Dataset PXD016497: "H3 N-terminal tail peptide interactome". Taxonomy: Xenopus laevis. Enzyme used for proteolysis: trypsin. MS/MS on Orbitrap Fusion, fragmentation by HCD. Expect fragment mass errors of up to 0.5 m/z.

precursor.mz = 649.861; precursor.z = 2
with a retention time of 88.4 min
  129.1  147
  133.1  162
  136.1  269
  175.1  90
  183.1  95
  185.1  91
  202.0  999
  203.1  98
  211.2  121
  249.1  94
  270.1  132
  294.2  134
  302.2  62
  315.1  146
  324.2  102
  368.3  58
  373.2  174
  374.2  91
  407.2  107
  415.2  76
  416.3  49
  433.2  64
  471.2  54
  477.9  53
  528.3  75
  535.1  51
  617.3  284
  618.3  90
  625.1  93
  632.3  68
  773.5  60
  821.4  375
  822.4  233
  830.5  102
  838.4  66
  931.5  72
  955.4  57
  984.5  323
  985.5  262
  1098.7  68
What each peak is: 294.2: y2 +FK, 407.2: y3 +I, 617.3: y5 +PI, 821.4: y7 +GF, 984.5: y8 +Y, 202.0: b2 +SN, 315.1: b3 +I, 129.1: y1-H2O, 185.1: b2-NH3, 136.1: imm. Y, 618.3: y5 isotope, 822.4: y7 isotope
Best match: SNIYGFPIIFK - 0.99
Formula: C65H95N13O15 | Explained intensity: 56% | Bond coverage: 6 of 10 | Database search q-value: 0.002 | Source protein: Pyruvate carboxylase (LOC108715122, A0A1L8GCZ4) | Location: 184-194 | Cleavage: one end was not made by the enzyme